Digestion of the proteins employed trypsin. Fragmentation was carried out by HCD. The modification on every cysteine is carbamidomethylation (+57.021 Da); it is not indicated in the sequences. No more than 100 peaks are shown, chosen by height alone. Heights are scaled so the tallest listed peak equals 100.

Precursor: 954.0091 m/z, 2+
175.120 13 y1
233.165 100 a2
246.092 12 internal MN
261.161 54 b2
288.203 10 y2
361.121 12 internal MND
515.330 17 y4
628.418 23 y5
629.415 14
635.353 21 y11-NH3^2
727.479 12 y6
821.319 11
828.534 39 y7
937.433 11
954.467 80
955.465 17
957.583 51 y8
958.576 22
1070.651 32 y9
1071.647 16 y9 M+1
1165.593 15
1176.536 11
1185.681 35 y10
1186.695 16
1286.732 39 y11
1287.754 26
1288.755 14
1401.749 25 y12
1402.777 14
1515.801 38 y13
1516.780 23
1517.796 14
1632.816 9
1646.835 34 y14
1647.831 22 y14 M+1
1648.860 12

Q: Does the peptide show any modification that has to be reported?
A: Nope.

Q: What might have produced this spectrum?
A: FIMNDTDLETVLNIIR
Assignment confidence: 90%

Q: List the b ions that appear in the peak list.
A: b2.

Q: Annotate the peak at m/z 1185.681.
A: At m/z 1185.681: y10, corresponding to the last 10 residues (DLETVLNIIR), charge 1+.

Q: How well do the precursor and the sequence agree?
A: Calculated m/z 954.0008 implies an error of +8.7 ppm.